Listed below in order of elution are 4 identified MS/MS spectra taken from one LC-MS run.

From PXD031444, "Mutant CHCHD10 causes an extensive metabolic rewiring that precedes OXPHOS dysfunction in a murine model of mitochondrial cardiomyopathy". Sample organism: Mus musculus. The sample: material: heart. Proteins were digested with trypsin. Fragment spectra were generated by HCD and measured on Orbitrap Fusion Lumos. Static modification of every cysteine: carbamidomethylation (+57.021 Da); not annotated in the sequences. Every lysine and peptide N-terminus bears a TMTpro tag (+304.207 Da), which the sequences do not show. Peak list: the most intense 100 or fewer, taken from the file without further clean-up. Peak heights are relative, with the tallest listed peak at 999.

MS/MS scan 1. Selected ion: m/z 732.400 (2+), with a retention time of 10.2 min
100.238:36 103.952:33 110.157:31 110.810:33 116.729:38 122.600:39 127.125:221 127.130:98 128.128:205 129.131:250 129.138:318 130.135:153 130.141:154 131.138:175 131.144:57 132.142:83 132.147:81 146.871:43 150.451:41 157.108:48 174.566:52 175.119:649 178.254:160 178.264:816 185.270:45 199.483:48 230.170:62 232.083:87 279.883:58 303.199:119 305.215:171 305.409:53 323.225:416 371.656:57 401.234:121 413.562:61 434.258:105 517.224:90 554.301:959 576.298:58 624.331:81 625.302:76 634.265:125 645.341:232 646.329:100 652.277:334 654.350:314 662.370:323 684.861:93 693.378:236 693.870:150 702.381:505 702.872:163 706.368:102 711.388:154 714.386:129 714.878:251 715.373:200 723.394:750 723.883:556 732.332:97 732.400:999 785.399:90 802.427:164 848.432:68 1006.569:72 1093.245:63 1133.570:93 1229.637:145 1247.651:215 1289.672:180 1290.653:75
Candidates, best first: {"ELDGERERR": "90%"}
PTMs: only the fixed ones
Neutral mass: 1462.785 Da
Annotation:
127.13	reporter
127.13	reporter
128.13	reporter
129.13	reporter
129.14	reporter
130.14	reporter
130.14	reporter
131.14	reporter
131.14	reporter
132.14	reporter
132.15	reporter
157.11	y1-H2O
175.12	y1
305.22	whole tag
434.26	b1
645.34	b8^2
662.37	b3
723.39	p-H2O^2
723.88	p-NH3^2
732.40	p^2
785.40	y6-NH3
802.43	y6
848.43	b5
1133.57	b7
1289.67	b8

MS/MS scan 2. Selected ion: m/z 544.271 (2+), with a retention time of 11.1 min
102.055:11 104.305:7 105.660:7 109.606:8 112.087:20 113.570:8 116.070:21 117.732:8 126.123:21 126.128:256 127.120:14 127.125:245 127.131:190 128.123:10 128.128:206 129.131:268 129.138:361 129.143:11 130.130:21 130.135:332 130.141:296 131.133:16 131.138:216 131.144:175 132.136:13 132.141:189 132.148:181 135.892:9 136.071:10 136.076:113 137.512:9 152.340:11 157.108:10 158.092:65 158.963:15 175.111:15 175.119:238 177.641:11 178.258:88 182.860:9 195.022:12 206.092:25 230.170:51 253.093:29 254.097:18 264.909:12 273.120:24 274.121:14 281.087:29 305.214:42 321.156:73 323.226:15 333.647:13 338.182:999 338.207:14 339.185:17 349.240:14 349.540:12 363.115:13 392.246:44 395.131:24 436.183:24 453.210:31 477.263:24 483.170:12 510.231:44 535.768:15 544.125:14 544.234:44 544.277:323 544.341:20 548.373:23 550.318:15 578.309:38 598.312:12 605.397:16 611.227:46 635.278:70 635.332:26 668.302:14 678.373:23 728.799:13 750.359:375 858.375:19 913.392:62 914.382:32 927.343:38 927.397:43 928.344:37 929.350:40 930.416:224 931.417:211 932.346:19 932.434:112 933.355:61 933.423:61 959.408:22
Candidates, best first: {"SGEGDYR": "99%"}
PTMs: only the fixed ones
Neutral mass: 1086.527 Da
Annotation:
102.06	immonium E
112.09	immonium R-NH3
126.12	reporter
126.13	reporter
127.12	reporter
127.13	reporter
127.13	reporter
128.12	reporter
128.13	reporter
129.13	reporter
129.14	reporter
129.14	reporter
130.13	reporter
130.14	reporter
130.14	reporter
131.13	reporter
131.14	reporter
131.14	reporter
132.14	reporter
132.14	reporter
132.15	reporter
136.08	immonium Y
157.11	y1-H2O
158.09	y1-NH3
175.12	y1
305.21	whole tag
321.16	y2-NH3
338.18	y2
339.19	y2 13C
392.25	b1
436.18	y3-NH3
453.21	y3
510.23	y4
550.32	a3
578.31	b3
635.33	b4
750.36	b5

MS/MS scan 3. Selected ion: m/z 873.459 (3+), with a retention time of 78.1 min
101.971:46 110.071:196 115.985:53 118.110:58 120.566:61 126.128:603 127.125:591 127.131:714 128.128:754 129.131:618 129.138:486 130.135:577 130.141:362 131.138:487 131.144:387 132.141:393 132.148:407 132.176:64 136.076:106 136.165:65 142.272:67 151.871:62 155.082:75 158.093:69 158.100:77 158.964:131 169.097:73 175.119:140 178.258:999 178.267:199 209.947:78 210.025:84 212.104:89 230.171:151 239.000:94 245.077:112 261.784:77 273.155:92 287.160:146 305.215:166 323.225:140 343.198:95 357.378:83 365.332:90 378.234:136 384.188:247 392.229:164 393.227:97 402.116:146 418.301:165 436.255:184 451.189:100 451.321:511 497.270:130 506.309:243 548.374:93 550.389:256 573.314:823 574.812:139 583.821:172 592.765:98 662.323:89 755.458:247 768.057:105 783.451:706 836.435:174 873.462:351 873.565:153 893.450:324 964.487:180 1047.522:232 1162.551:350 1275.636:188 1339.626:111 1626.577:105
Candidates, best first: {"MHPLPGTQLLDM(ox)AGGTGDIAFR": "90%"}
PTMs: oxidation on M12
Neutral mass: 2617.355 Da
Annotation:
110.07	immonium H
126.13	reporter
127.13	reporter
127.13	reporter
128.13	reporter
129.13	reporter
129.14	reporter
130.14	reporter
130.14	reporter
131.14	reporter
131.14	reporter
132.14	reporter
132.15	reporter
158.09	y1-NH3
175.12	y1
287.16	b2^2
305.22	whole tag
343.20	int TQL
384.19	int PGTQ
392.23	b4^2
436.26	b1
497.27	int PGTQL
506.31	y4
573.31	b2
574.81	b8-H2O^2
583.82	b8^2
755.46	a4
783.45	b4
836.44	y8
893.45	y9
964.49	y10
1047.52	y11-CH4SO
1162.55	y12-CH4SO
1275.64	y13-CH4SO
1339.63	y13

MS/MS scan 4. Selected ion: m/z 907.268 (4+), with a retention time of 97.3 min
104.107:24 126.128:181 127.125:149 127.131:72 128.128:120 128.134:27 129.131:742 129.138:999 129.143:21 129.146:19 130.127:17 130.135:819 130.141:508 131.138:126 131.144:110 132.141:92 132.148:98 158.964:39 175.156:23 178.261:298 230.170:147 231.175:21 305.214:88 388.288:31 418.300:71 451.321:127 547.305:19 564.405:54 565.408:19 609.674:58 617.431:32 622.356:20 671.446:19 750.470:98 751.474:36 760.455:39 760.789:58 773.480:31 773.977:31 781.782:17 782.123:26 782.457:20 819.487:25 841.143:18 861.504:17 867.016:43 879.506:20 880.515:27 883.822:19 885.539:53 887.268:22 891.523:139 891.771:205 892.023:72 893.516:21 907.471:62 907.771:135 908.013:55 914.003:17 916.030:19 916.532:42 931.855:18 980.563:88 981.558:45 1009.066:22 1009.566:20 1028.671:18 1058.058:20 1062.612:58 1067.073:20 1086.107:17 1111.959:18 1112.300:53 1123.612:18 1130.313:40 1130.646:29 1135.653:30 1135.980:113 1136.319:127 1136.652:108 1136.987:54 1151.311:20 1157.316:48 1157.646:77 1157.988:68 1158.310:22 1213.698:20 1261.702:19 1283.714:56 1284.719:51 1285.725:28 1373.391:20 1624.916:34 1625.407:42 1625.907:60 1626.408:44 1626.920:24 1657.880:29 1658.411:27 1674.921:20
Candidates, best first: {"LGM(ox)IVDKIDADKDGFVTEGELK": "90%"}
PTMs: oxidation on M3
Neutral mass: 3625.043 Da
Annotation:
126.13	reporter
127.13	reporter
127.13	reporter
128.13	reporter
128.13	reporter
129.13	reporter
129.14	reporter
129.14	reporter
129.15	reporter
130.14	reporter
130.14	reporter
131.14	reporter
131.14	reporter
132.14	reporter
132.15	reporter
305.21	whole tag
418.30	b1
451.32	y1
564.41	y2
565.41	y2 13C
622.36	b3
671.45	b4-CH4SO
750.47	y4
751.47	y4 13C
781.78	b13^3
782.12	b13^3 13C
782.46	b13^3 13C2
861.50	y5-H2O
879.51	y5
885.54	b6-CH4SO
916.03	y11^2
916.53	b17^3
980.56	y6
981.56	y6 13C
1009.07	y13^2
1009.57	y13^2 13C
1058.06	y14-NH3^2
1062.61	y7-NH3
1283.71	y9
1284.72	y9 13C
1285.73	y9 13C2